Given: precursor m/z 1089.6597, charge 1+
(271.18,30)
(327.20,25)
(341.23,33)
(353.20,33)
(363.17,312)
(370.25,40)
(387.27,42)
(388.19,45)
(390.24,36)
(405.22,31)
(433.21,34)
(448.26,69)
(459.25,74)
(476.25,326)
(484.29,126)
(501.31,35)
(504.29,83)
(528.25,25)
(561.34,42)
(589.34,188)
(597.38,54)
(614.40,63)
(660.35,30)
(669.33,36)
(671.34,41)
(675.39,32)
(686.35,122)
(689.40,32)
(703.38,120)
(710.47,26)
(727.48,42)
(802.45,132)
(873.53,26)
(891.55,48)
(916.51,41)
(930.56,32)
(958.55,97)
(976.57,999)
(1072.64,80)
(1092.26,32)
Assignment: AQYLINVRL (almost certain)
Calculated monoisotopic mass: 1088.6342 Da
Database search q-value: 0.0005
Protein's organism: Homo sapiens
Neutral mass: 1088.652 Da
Peak identities:
| m/z | ion |
|---|---|
| 327.20 | int(INV) |
| 341.23 | int(LIN) |
| 363.17 | b3 |
| 387.27 | y3 |
| 390.24 | int(YLI) |
| 405.22 | int(QYL) |
| 448.26 | a4 |
| 476.25 | b4 |
| 484.29 | y4-17 |
| 501.31 | y4 |
| 504.29 | int(YLIN) |
| 561.34 | a5 |
| 589.34 | b5 |
| 597.38 | y5-17 |
| 614.40 | y5 |
| 675.39 | a6 |
| 686.35 | b6-17 |
| 703.38 | b6 |
| 710.47 | y6-17 |
| 727.48 | y6 |
| 802.45 | b7 |
| 873.53 | y7-17 |
| 930.56 | a8 |
| 958.55 | b8 |

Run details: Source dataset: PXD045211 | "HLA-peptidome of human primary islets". This one is from Homo sapiens. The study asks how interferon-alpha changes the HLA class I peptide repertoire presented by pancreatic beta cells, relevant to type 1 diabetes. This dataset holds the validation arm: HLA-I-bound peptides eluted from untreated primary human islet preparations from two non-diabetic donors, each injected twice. Sample conditions: material: pancreatic islets; clinical group: non-diabetic donor; treatment: none (untreated); extract: HLA class I-bound peptides (W6/32 immunoprecipitation). Measurement was carried out with no protease digestion. Which instrument? timsTOF SCP.